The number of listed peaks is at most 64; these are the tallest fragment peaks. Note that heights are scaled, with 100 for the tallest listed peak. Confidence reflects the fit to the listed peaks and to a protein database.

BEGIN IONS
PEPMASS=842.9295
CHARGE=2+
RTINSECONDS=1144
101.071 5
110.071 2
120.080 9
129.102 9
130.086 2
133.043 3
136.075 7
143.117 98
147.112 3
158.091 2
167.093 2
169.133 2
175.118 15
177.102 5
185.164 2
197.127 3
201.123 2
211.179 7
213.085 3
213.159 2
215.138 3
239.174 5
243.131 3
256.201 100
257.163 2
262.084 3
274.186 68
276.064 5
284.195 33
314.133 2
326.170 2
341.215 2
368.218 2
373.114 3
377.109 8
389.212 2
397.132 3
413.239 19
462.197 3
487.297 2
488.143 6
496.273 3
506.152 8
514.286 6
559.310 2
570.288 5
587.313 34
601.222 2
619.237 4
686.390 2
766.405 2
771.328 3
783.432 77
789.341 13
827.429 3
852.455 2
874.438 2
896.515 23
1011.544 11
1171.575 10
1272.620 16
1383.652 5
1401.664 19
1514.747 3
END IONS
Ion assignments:
175.118,y1 +R
274.186,y2 +V
389.212,y3 +D
587.313,y5 +PT
783.432,y7 +PV
896.515,y8 +I
1011.544,y9 +D
1171.575,y10 +C(+57.02)
1272.620,y11 +T
1401.664,y12 +E
1514.747,y13 +L
284.195,b2 +(+57.02)-LL
413.239,b3 +E
514.286,b4 +T
789.341,b6 +C(+57.02)D
158.091,y1-NH3
257.163,y2-NH3
570.288,y5-NH3
766.405,y7-NH3
1383.652,y12-H2O
496.273,b4-H2O
771.328,b6-H2O
143.117,a1
256.201,a2
169.133,internal-PV-CO
197.127,internal-PV
215.138,internal-LE-CO
243.131,internal-LE
262.084,internal-TC(+57.02)
276.064,internal-C(+57.02)D
314.133,internal-PTD
326.170,internal-DIP
377.109,internal-TC(+57.02)D
506.152,internal-ETC(+57.02)D
133.043,imm. C(cam)
Best match: (+57.02)-LLETC(+57.02)DIPVPTDVR
Probability correct: 0.85
PTMs: carbamidomethylation on the N-terminus and carbamidomethylation on C5 | Monoisotopic mass: 1683.8502 Da | Mass error: -3.4 ppm | Explained intensity: 86% | Bonds covered: 11 of 13

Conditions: The peptides result from digestion with trypsin. Run on Q Exactive HF, fragmented with HCD.